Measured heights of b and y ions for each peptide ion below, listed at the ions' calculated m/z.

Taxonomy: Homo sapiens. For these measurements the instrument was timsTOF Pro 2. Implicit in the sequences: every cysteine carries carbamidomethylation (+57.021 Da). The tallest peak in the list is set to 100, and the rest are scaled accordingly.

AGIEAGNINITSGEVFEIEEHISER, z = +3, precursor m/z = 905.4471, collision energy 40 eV
242.150 25 b3
371.193 27 b4
391.194 48 y3
442.230 40 b5
450.215 85 y7++
499.251 31 b6
506.757 69 y8++
571.278 100 y9++
613.294 36 b7
641.337 35 y5
644.812 80 y10++
726.378 36 b8
770.379 43 y6
787.378 32 y13++
830.894 5 y14++
840.421 25 b9
881.418 30 y15++
899.422 24 y7
937.960 36 y16++
953.505 26 b10
994.982 38 y17++
1051.524 48 y18++
1054.553 22 b11
1106.032 16 b21++
1108.545 45 y19++
1137.056 60 y20++
1141.548 21 y9
1172.574 40 y21++
1237.096 31 y22++
1270.611 34 b24++
1288.617 17 y10
1293.638 40 y23++
1327.649 41 b14
1387.685 43 y11

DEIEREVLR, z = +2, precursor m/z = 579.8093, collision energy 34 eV
288.203 100 y2
516.314 69 y4
672.415 91 y5
772.347 63 b6
801.458 56 y6
871.416 86 b7
914.542 32 y7
984.500 21 b8

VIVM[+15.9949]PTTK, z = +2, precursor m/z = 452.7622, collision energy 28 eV
213.160 26 b2
248.160 40 y2
349.208 60 y3
446.261 83 y4
593.296 92 y5
692.365 100 y6
805.449 45 y7

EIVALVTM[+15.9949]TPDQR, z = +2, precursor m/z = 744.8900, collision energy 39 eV
243.134 100 b2
303.178 44 y2
342.202 63 b3
413.239 80 b4
515.257 55 y4
526.324 88 b5
616.305 47 y5
625.392 44 b6
763.340 90 y6
864.388 61 y7
873.475 33 b8
963.456 33 y8
974.523 48 b9
1076.541 49 y9
1147.578 15 y10
1246.646 7 y11

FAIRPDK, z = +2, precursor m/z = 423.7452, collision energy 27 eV
262.140 20 y2
359.193 36 y3
488.298 25 b4
515.294 29 y4
628.378 100 y5
699.415 45 y6
700.378 15 b6